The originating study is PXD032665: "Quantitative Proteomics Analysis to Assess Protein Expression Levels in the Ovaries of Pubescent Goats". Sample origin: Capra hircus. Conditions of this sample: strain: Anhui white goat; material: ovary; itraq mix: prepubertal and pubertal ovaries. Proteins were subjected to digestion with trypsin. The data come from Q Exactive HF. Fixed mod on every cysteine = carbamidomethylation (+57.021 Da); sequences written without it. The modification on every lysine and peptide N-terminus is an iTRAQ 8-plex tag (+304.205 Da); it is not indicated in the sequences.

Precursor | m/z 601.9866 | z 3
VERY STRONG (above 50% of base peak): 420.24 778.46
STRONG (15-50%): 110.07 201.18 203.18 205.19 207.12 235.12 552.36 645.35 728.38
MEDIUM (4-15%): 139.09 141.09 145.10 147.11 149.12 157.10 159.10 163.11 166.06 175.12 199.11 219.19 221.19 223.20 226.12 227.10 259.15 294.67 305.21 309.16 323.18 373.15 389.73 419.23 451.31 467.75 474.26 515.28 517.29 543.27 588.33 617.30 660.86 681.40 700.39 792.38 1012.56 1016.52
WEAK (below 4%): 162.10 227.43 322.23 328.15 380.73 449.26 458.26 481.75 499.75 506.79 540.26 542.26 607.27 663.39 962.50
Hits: {"DPAGM[Oxidation]PHPETK": "near certain, 99%"}
Share of listed intensity explained: 60% | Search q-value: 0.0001 | Measured neutral mass: 1802.938 Da | Order not fixed by the main ion series: A3-G4
Interpreted peaks: 451.31 y1+ | 552.36 y2+ | 681.40 y3+ | 778.46 y4+ | 389.73 y4++ | 458.26 y5++ | 1012.56 y6+ | 506.79 y6++ | 420.24 b1+ | 517.29 b2+ | 645.35 b4+ | 792.38 b5+ | 663.39 y3-H2O+ | 380.73 y4-H2O++ | 449.26 y5-H2O++ | 728.38 b5-CH4SO+ | 962.50 b7-CH4SO+ | 207.12 PH-CO internal | 226.12 PAG internal | 227.10 PE internal | 235.12 PH internal | 328.15 PET internal | 110.07 imm(H) | 305.21 whole tag